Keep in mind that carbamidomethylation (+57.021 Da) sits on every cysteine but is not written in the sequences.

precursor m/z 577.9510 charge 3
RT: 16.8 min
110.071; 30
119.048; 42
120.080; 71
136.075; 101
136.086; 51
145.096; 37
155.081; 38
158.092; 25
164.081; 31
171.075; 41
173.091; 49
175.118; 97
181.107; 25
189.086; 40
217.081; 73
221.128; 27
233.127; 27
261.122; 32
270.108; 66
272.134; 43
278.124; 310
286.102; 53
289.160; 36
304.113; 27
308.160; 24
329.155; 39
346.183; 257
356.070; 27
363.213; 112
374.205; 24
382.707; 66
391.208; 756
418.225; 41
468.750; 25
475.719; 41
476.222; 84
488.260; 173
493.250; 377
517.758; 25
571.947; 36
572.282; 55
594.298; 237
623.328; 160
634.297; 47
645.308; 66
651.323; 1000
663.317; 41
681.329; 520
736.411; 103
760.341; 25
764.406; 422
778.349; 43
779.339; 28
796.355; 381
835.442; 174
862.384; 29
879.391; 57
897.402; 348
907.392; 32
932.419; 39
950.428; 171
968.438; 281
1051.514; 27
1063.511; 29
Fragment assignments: 175.118 [y(1) +R], 289.160 [y(2) +N], 346.183 [y(3) +G], 493.250 [y(4) +F], 594.298 [y(5) +T], 681.329 [y(6) +S], 796.355 [y(7) +D], 897.402 [y(8) +T], 968.438 [y(9) +A], 164.081 [b(1) +[Delta:H(2)C(2)]-H], 278.124 [b(2) +N], 391.208 [b(3) +L], 488.260 [b(4) +P], 651.323 [b(5) +Y], 764.406 [b(6) +I], 382.707 [b(6)++], 835.442 [b(7) +A], 418.225 [b(7)++], 468.750 [b(8)++ +T], 1051.514 [b(9) +D], 158.092 [y(1)-NH3], 272.134 [y(2)-NH3], 329.155 [y(3)-NH3], 476.222 [y(4)-NH3], 663.317 [y(6)-H2O], 778.349 [y(7)-H2O], 879.391 [y(8)-H2O], 950.428 [y(9)-H2O], 475.719 [y(9)-H2O++], 1063.511 [y(10)-H2O], 634.297 [b(5)-NH3], 136.086 [a(1)], 363.213 [a(3)], 623.328 [a(5)], 736.411 [a(6)], 571.947 [parent-H2O+++], 145.096 [AT-CO internal], 155.081 [AT-H2O internal], 171.075 [ST-H2O internal], 173.091 [AT internal], 189.086 [ST internal], 217.081 [TD internal], 233.127 [PY-CO internal], 261.122 [PY internal], 286.102 [TDS-H2O internal], 304.113 [TDS internal], 374.205 [LPY internal], 110.071 [imm(H)], 120.080 [imm(F)], 136.075 [imm(Y)], 572.282 [parent-H2O+++ isotope]
Ranking: {"[Delta:H(2)C(2)]-HNLPYIATDSTFGNR": "high"}
PTMs: an acetaldehyde adduct on the N-terminus
Matched intensity: 94%
Cleavages seen: 14 of 14
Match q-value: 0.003
Precursor neutral mass: 1730.831 Da

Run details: The sample was taken from Methanococcus maripaludis. Sample details: material: Strep-Tactin affinity-purified protein complexes. The peptides come from proteins digested with trypsin. Data were collected on Orbitrap Fusion Lumos.